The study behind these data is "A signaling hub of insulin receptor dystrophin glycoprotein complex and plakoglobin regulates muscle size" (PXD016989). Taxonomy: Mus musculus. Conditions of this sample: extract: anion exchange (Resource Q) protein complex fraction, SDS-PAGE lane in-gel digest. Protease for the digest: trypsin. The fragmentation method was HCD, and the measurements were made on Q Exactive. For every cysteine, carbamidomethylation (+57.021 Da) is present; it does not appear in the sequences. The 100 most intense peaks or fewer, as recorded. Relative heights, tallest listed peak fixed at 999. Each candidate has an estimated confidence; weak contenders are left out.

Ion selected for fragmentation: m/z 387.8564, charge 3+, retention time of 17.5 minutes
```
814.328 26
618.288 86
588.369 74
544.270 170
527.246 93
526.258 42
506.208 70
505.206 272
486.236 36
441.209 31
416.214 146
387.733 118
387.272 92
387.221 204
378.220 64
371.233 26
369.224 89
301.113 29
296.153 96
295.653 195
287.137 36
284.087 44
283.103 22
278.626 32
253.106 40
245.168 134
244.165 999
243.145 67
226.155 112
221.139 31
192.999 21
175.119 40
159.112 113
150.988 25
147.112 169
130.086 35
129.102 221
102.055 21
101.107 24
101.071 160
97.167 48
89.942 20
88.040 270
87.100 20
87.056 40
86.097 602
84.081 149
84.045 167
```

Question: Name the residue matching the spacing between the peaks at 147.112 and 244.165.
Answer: Taking the difference yields 97.053, in agreement with proline (P), residue mass 97.053.

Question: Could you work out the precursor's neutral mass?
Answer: 1160.547 Da [(m/z − 1.00728) × 3].

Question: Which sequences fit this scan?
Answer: NKM(+15.99)DIQGDPK
Est. probability: 0.99
Not ruled out: none close

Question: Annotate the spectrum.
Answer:
- y1, 147.11
- y2, 244.17
- y4, 416.21
- y5, 544.27
- b2, 243.15
- b4, 505.21
- b4++, 253.11
- b5, 618.29
- y1-H2O, 129.10
- y1-NH3, 130.09
- y2-H2O, 226.16
- y5-H2O, 526.26
- y5-NH3, 527.25
- b4-CH4SO, 441.21
- a1, 87.06
- internal QGD, 301.11
- imm. Q-NH3, 84.05
- imm. K-NH3, 84.08
- imm. L/I, 86.10
- imm. D, 88.04
- imm. Q, 101.07
- imm. K, 101.11
- imm. L/I M+1, 87.10
- y2 M+1, 245.17
- b4 M+1, 506.21

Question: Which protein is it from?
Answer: Myosin-binding protein H (Mybph, P70402), residues 424 to 433.

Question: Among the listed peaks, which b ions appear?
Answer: b2, b4 and b5.